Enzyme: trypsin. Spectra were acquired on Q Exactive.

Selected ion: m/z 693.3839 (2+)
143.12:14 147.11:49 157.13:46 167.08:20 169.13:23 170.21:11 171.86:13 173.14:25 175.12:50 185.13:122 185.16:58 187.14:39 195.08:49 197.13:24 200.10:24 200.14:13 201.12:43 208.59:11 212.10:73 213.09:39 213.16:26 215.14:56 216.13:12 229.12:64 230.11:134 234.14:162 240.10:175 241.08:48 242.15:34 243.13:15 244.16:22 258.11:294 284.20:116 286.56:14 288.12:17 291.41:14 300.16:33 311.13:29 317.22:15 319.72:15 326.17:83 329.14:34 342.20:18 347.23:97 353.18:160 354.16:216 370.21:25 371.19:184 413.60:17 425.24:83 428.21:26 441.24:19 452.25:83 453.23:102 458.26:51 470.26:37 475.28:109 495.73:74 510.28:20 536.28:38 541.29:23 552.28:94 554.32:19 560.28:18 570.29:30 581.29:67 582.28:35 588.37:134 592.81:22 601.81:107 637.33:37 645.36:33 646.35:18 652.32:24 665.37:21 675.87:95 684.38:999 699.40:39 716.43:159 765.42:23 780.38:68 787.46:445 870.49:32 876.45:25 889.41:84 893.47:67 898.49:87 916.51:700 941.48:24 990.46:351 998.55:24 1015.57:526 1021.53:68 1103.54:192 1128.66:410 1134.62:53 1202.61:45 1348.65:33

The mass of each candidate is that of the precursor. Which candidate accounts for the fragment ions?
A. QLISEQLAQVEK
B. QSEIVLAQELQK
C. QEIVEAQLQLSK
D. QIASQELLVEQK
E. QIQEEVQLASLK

QEIVEAQLQLSK, labeled C. b and y ions matched in the spectrum: 2 for A, 2 for B, 13 for C, 2 for D and 4 for E.

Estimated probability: 99%
Interpreted peaks:
ion	m/z
y1	147.11
y2	234.14
y3	347.23
y4	475.28
y5	588.37
y6	716.43
y7	787.46
y8	916.51
y9	1015.57
y10	1128.66
b2	258.11
b3	371.19
b4	470.26
y2-H2O	216.13
y4-NH3	458.26
y6-NH3	699.40
y8-H2O	898.49
y9-NH3	998.55
b2-H2O	240.10
b2-NH3	241.08
b3-H2O	353.18
b3-NH3	354.16
b4-H2O	452.25
b4-NH3	453.23
b5-H2O	581.29
b5-NH3	582.28
b6-H2O	652.32
b7-H2O	780.38
b8-H2O	893.47
b9-H2O	1021.53
b10-H2O	1134.62
a2	230.11
prec-H2O²⁺	684.38
int(IV-CO)	185.16
int(AQ)	200.10
int(LS)	201.12
int(IV)	213.16
int(EI-CO)	215.14
int(VE)	229.12
int(QL)	242.15
int(EI)	243.13
int(VEA)	300.16
int(EAQ-H2O)	311.13
int(EAQ)	329.14
int(QLQ)	370.21
int(VEAQ)	428.21
int(AQLQ)	441.24
Probable co-eluting peptide: LAVITTDHFVDR/2 at m/z 693.87, with y1 175.12, b2 185.13, b3 284.20, y4 536.28, y7 889.41, y8 990.46, y9 1103.54, y10 1202.61